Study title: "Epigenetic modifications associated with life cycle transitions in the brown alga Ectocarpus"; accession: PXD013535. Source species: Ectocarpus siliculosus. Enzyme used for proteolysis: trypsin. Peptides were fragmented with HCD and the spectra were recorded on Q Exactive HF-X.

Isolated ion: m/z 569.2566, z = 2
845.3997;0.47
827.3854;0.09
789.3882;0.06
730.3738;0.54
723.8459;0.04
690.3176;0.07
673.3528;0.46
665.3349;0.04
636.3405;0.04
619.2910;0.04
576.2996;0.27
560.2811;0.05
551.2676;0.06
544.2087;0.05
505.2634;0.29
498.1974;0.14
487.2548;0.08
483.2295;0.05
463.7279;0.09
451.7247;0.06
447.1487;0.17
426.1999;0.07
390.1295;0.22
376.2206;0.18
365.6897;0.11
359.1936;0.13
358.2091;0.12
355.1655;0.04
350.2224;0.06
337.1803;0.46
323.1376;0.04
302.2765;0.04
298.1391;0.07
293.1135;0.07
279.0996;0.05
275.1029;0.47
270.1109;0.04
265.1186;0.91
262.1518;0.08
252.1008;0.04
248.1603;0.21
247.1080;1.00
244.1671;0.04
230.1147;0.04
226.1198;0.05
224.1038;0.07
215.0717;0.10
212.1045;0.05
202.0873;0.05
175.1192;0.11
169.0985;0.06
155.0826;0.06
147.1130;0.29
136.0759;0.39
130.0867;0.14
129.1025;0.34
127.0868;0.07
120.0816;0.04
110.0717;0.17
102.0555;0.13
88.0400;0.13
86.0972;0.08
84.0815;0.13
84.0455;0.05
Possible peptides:
#1 EYDGPAEQTK 0.99
Mods: none; Molecular formula: C48H72N12O20; Calculated monoisotopic mass: 1136.4986 Da; Bonds covered: 8 of 9; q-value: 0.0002; Neutral mass: 1136.499 Da
Marked peaks:
845.3997;0.47 y8
827.3854;0.09 y8-H2O
789.3882;0.06 ?
730.3738;0.54 y7
723.8459;0.04 ?
690.3176;0.07 ?
673.3528;0.46 y6
665.3349;0.04 ?
636.3405;0.04 ?
619.2910;0.04 ?
576.2996;0.27 y5
560.2811;0.05 ?
551.2676;0.06 ?
544.2087;0.05 b5-H2O
505.2634;0.29 y4
498.1974;0.14 ?
487.2548;0.08 y4-H2O
483.2295;0.05 ?
463.7279;0.09 ?
451.7247;0.06 ?
447.1487;0.17 b4-H2O
426.1999;0.07 int. PAEQ
390.1295;0.22 b3-H2O
376.2206;0.18 y3
365.6897;0.11 y7++
359.1936;0.13 y3-NH3
358.2091;0.12 y3-H2O
355.1655;0.04 ?
350.2224;0.06 ?
337.1803;0.46 y6++
323.1376;0.04 ?
302.2765;0.04 ?
298.1391;0.07 int. PAE
293.1135;0.07 b2
279.0996;0.05 int. YD
275.1029;0.47 b2-H2O
270.1109;0.04 int. DGP
265.1186;0.91 a2
262.1518;0.08 ?
252.1008;0.04 ?
248.1603;0.21 y2
247.1080;1.00 ?
244.1671;0.04 ?
230.1147;0.04 int. QT
226.1198;0.05 int. GPA
224.1038;0.07 ?
215.0717;0.10 ?
212.1045;0.05 int. QT-H2O
202.0873;0.05 ?
175.1192;0.11 ?
169.0985;0.06 int. PA
155.0826;0.06 int. GP
147.1130;0.29 y1
136.0759;0.39 imm Y
130.0867;0.14 y1-NH3
129.1025;0.34 y1-H2O
127.0868;0.07 int. GP-CO
120.0816;0.04 ?
110.0717;0.17 ?
102.0555;0.13 a1
88.0400;0.13 imm D
86.0972;0.08 ?
84.0815;0.13 imm K-NH3
84.0455;0.05 imm E-H2O